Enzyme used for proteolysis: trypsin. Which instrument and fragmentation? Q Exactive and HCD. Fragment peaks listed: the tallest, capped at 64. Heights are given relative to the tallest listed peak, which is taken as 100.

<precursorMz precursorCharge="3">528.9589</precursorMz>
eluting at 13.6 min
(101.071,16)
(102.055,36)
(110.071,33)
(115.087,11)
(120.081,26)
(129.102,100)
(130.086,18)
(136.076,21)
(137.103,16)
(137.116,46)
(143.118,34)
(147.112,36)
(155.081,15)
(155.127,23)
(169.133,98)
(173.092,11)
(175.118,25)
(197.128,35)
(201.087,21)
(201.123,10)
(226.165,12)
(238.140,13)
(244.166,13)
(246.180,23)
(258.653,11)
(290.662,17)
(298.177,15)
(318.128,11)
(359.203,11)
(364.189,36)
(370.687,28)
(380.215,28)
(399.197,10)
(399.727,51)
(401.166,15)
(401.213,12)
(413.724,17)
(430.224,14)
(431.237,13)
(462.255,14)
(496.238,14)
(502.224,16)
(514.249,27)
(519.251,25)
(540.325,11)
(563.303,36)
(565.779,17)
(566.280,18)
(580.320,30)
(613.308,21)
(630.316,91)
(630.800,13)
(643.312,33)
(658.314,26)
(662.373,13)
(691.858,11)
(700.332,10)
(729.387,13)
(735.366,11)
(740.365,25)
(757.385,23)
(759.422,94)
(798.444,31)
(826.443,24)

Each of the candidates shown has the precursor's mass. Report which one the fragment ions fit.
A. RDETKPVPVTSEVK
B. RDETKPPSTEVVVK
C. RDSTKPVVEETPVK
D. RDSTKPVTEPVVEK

RDETKPVPVTSEVK, option A.

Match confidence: confident
What each peak is: imm E 102.055, y1-H2O 129.102, y1-NH3 130.086, y1 147.112, y2 246.180, int(PVT) 298.177, int(TSE) 318.128, b6++ 364.189, y7++ 380.215, b7++ 413.724, y4 462.255, b4 502.224, int(PVTSE) 514.249, y5 563.303, b5 630.316, y6 662.373, y7 759.422, a7 798.444, b7 826.443